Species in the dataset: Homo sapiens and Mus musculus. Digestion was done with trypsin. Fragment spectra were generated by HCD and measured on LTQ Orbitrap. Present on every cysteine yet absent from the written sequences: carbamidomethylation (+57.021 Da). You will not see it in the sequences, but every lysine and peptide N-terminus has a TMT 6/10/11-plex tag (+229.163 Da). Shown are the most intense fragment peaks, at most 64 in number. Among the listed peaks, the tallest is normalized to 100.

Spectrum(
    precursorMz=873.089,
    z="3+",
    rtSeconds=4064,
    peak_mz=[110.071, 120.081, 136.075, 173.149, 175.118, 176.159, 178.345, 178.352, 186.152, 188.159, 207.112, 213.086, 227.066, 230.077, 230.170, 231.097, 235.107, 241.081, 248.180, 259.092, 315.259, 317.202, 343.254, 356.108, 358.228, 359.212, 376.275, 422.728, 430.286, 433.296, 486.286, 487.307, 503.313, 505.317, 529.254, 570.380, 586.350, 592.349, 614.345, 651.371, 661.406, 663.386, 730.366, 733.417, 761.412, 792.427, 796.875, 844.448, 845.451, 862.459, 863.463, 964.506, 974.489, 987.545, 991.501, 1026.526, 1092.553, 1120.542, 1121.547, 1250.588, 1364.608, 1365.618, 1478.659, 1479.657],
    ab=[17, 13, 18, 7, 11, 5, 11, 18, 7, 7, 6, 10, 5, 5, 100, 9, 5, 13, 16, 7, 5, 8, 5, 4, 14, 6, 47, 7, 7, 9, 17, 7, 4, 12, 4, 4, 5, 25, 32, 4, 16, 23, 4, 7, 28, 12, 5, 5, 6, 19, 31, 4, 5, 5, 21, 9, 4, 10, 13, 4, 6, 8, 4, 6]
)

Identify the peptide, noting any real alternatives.
QQQFTEEEDNLYAEASEK 99%

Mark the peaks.
376.275 (y1), 505.317 (y2), 592.349 (y3), 663.386 (y4), 792.427 (y5), 863.463 (y6), 1026.526 (y7), 358.228 (b1), 486.286 (b2), 614.345 (b3), 761.412 (b4), 862.459 (b5), 991.501 (b6), 1120.542 (b7), 1364.608 (b9), 1478.659 (b10), 487.307 (y2-H2O), 844.448 (b5-H2O), 586.350 (a3), 733.417 (a4), 1092.553 (a7), 207.112 (int(YA-CO)), 213.086 (int(TE-H2O)), 230.077 (int(DN)), 231.097 (int(TE)), 235.107 (int(YA)), 241.081 (int(EE-H2O)), 259.092 (int(EE)), 120.081 (Imm-F), 136.075 (Imm-Y), 230.170 (cleaved tag), 1121.547 (b7 M+1), 1365.618 (b9 M+1), 1479.657 (b10 M+1)

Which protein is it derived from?
Centrosome-associated protein 350 (CEP350, Q5VT06, Homo sapiens), residues 2697 to 2714.

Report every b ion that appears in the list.
b1, b2, b3, b4, b5, b6, b7, b9 and b10.

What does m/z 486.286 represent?
The m/z 486.286 peak is b2, meaning the first 2 residues (QQ), charge 1+.